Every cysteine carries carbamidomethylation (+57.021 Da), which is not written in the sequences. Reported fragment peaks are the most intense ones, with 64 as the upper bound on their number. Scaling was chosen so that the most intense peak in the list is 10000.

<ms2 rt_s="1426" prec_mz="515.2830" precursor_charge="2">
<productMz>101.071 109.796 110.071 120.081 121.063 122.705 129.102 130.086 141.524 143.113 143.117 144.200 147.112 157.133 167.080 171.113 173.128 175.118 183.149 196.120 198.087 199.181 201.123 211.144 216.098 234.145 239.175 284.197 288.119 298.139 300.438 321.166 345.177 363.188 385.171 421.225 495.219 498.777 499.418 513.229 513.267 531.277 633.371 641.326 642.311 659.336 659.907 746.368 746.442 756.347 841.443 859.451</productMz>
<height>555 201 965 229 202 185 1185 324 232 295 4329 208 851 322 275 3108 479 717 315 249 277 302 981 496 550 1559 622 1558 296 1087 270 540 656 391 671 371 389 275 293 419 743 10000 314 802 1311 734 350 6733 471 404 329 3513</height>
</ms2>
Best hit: GLLSQPAESK (99%)
Modified residues: none
Chemical formula: C44H76N12O16
Bond coverage: 7 of 9
Species: Flavobacterium johnsoniae
Neutral mass: 1028.551 Da
Residues the ladder does not order: G1-L2, P6-A7
Peaks accounted for: [(531.277, "y5"), (746.368, "y7"), (143.117, "a2"), (859.451, "y8"), (171.113, "b2"), (234.145, "y2"), (284.197, "b3"), (642.311, "y6-NH3"), (129.102, "y1-H2O"), (298.139, "int(PAE)"), (201.123, "int(LS)"), (147.112, "y1"), (641.326, "y6-H2O"), (513.267, "y5-H2O"), (659.336, "y6"), (385.171, "int(PAES)"), (345.177, "y3-H2O"), (101.071, "immonium Q"), (216.098, "int(SQ)"), (321.166, "y6-H2O++"), (173.128, "int(LS-CO)"), (363.188, "y3"), (421.225, "y8-H2O++"), (841.443, "y8-H2O"), (130.086, "y1-NH3"), (288.119, "int(AES)"), (198.087, "int(SQ-H2O)")]

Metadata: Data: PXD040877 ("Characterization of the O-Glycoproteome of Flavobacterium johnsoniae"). Organism: Flavobacterium johnsoniae UW101. Sample conditions: strain: UW101; extract: SDS-PAGE gel bands, trypsin digest. Digested with trypsin. For these measurements the instrument was Orbitrap Fusion Lumos.